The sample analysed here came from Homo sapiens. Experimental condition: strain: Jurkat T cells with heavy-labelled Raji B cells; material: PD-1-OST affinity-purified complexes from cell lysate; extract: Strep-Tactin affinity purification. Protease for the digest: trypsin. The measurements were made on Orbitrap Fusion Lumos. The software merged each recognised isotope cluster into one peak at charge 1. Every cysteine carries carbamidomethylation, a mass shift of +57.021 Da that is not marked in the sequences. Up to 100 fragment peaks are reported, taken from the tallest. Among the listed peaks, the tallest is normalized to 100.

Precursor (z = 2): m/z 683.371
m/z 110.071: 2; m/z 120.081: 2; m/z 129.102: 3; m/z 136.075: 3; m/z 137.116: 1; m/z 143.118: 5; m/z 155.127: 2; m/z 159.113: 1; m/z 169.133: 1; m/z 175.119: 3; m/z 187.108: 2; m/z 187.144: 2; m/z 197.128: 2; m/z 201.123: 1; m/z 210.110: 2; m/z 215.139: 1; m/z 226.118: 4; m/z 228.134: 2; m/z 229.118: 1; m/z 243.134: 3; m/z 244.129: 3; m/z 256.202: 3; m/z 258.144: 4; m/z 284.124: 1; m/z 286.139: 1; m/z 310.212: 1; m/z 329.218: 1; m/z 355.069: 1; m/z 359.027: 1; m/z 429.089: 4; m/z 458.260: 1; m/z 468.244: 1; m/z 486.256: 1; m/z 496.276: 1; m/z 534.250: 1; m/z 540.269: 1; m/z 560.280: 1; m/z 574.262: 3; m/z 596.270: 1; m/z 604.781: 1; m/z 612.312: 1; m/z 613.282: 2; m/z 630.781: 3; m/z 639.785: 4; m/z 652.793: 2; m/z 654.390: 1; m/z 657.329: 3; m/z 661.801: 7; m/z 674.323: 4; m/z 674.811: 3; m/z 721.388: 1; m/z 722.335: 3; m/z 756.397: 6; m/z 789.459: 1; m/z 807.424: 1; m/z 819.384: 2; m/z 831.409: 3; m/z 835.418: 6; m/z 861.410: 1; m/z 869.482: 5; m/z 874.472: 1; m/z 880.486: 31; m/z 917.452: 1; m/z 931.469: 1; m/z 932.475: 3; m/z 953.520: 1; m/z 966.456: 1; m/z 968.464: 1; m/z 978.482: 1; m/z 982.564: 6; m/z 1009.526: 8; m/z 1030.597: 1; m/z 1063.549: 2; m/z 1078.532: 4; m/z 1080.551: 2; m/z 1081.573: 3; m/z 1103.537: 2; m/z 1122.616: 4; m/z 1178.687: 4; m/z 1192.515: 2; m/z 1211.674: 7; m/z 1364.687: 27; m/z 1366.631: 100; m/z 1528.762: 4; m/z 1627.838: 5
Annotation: y1 +K(+8) (155.13) | y6 (654.39) | y8 +PE (880.49) | y9 +E (1009.53) | y10 +L (1122.62) | b3 +GSV (244.13) | b5 +LE (486.26) | y1-H2O (137.12) | b3-H2O (226.12) | b5-H2O (468.24) | a5 (458.26)
Interpretation: GSVLEPEGTVEIK(+8)
Match confidence: 80%
Competing matches: -